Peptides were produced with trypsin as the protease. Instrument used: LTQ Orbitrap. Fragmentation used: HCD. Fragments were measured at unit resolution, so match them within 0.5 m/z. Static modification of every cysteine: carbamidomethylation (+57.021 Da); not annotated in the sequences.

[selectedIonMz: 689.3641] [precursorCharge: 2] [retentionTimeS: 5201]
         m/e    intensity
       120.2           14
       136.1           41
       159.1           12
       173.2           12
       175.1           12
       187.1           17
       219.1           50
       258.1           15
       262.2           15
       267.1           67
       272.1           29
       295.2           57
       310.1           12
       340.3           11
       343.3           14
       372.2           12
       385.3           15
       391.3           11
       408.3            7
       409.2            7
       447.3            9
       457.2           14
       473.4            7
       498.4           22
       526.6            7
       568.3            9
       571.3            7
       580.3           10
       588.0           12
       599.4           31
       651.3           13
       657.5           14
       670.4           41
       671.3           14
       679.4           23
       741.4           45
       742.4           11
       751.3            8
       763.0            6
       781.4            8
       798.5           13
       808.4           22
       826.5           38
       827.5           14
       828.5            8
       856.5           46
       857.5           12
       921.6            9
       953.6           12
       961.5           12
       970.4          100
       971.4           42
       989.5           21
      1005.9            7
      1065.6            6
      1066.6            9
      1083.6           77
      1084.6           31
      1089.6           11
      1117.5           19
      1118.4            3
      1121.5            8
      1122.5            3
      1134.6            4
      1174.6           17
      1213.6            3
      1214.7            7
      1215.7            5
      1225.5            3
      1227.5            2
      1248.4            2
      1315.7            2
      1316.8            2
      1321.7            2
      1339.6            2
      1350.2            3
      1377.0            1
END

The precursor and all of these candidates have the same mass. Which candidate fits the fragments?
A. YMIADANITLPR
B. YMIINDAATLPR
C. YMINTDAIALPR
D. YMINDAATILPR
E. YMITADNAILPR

YMINDAATILPR, listed as D. Totals of matched b and y ions: 9 for A, 10 for B, 9 for C, 13 for D and 11 for E.

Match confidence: confident
Peak labels: 175.1 y1, 267.1 a2, 272.1 y2, 295.2 b2, 385.3 y3, 408.3 b3, 498.4 y4, 599.4 y5, 670.4 y6, 671.3 y6 isotope, 741.4 y7, 742.4 y7 isotope, 751.3 a7, 856.5 y8, 857.5 y8 isotope, 970.4 y9, 971.4 y9 isotope, 1065.6 y10-H2O, 1066.6 y10-NH3, 1083.6 y10, 1084.6 y10 isotope, 1089.6 b10-NH3, 1214.7 y11, 1215.7 y11 isotope